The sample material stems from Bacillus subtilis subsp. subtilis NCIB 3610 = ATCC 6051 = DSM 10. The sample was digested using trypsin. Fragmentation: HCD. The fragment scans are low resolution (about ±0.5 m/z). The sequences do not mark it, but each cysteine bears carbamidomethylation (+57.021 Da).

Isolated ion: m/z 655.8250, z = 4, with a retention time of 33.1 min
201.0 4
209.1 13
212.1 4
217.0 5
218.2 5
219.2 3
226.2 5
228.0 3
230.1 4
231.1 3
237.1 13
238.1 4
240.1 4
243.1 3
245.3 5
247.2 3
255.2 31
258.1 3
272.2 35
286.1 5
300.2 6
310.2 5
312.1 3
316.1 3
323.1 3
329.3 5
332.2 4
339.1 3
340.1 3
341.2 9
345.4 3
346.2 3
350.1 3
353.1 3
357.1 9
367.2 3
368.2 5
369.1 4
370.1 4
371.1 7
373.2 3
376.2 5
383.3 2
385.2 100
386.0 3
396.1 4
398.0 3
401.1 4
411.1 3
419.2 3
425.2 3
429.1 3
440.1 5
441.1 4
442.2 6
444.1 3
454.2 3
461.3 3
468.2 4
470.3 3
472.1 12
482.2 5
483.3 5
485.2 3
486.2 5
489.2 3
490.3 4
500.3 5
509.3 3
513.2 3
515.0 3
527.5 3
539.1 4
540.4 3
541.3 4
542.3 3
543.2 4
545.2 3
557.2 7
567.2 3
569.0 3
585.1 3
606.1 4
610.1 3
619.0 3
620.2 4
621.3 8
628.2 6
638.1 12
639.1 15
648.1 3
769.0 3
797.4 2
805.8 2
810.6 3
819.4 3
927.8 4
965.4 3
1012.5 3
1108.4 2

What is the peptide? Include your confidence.
HVLCEKPFASNTKETEEMISAAK
How sure: 99%
Also possible: none close

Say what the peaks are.
209.1 -> a2; 237.1 -> b2; 272.2 -> y3-NH3; 350.1 -> b3; 376.2 -> y4; 472.1 -> y5-NH3; 489.2 -> y5; 620.2 -> y6; 639.1 -> b5; 1108.4 -> y10

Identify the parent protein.
scyllo-inositol 2-dehydrogenase (NADP(+)) IolU (iolU, O05265), residues 89 to 111.

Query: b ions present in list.
b2, b3 and b5.

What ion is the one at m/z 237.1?
The peak at m/z 237.1 is assigned to b2, which represents the first 2 residues (HV), charge 1+.

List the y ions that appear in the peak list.
y4, y5, y6 and y10.